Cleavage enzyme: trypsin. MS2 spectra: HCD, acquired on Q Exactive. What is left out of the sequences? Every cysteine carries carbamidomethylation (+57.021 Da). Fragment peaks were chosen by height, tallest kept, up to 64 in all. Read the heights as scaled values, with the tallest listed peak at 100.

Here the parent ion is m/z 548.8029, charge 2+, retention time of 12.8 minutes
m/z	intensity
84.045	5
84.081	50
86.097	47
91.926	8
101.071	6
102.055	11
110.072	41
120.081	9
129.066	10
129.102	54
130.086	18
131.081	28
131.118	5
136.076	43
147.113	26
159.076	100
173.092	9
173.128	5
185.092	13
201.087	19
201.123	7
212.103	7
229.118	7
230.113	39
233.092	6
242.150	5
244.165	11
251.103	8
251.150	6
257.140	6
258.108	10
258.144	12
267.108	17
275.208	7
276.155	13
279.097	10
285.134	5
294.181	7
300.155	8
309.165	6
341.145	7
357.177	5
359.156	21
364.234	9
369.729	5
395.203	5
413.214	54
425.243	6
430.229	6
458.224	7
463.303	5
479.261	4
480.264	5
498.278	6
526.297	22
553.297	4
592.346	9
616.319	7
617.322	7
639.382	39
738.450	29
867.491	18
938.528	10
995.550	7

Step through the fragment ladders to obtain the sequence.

For the precursor at m/z 548.8029 in charge state 2+, the neutral mass is 1095.591 Da.

With water plus a proton (19.018) as the starting point, the y ladder from the C-terminus reads:
y1 147.113: +128.095 = K
y2 276.155: +129.042 = E
y3 413.214: +137.059 = H
y4 526.297: +113.083 = L/I
y5 639.382: +113.085 = L/I
y6 738.450: +99.068 = V
y7 867.491: +129.041 = E
y8 938.528: +71.037 = A
y9 995.550: +57.022 = G
MH+ exceeds the last y ion by 101.05, corresponding to T

b ladder from the N-terminus, baseline proton = 1.007:
b2 159.076: +158.069 = perhaps A + S, or G + T (order unknown)
b3 230.113: +71.037 = A
b4 359.156: +129.043 = E
b5 458.224: +99.068 = V

Peptide match TGAEVLIHEK; calc. mass 1095.592 Da. Caveat: nothing in these steps tells L from I.

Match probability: 0.99
Peak identities: {"84.045": "imm(E-H2O)", "84.081": "imm(K-NH3)", "86.097": "imm(L/I)", "101.071": "int GA-CO", "102.055": "imm(E)", "110.072": "imm(H)", "129.066": "int GA", "129.102": "y1-H2O", "130.086": "y1-NH3", "131.081": "a2", "147.113": "y1", "159.076": "b2", "173.092": "int AE-CO", "201.087": "int AE", "201.123": "int EV-CO", "212.103": "b3-H2O", "229.118": "int EV", "230.113": "b3", "251.150": "int IH", "258.108": "int GAE", "258.144": "y2-H2O", "267.108": "int HE", "276.155": "y2", "300.155": "int AEV", "341.145": "b4-H2O", "357.177": "int GAEV", "359.156": "b4", "364.234": "int LIH", "369.729": "y6++", "395.203": "y3-H2O", "413.214": "y3", "425.243": "y7-H2O++", "430.229": "a5", "458.224": "b5", "463.303": "int VLIH", "498.278": "y9++", "526.297": "y4", "553.297": "b6-H2O", "639.382": "y5", "738.450": "y6", "867.491": "y7", "938.528": "y8", "995.550": "y9"}